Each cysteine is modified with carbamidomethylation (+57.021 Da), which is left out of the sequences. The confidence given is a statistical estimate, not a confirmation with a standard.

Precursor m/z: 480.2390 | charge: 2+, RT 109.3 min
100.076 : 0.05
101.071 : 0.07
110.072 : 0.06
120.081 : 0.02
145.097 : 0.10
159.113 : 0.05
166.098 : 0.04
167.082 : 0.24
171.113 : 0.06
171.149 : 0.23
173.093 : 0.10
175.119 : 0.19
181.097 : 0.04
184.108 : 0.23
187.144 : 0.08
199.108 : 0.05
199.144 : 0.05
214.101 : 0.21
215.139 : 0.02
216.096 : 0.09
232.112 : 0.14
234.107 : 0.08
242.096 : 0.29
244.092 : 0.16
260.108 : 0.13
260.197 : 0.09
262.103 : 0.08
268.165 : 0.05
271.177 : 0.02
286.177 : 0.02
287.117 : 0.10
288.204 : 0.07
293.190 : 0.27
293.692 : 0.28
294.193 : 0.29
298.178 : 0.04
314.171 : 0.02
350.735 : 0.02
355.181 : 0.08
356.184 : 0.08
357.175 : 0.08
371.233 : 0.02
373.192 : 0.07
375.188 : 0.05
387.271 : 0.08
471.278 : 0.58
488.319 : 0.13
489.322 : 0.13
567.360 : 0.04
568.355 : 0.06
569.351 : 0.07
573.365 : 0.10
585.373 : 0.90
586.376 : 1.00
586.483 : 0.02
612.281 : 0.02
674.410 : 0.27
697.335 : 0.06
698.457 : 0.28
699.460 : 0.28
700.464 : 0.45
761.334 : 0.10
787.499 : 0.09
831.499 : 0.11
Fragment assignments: none made
Possible sequences: none found

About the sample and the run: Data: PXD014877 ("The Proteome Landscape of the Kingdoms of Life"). Recorded for this sample: organism: Gallus gallus; fraction: high-pH fraction 7. enzyme=trypsin. The measurements used Q Exactive as the mass spectrometer and HCD for fragmentation.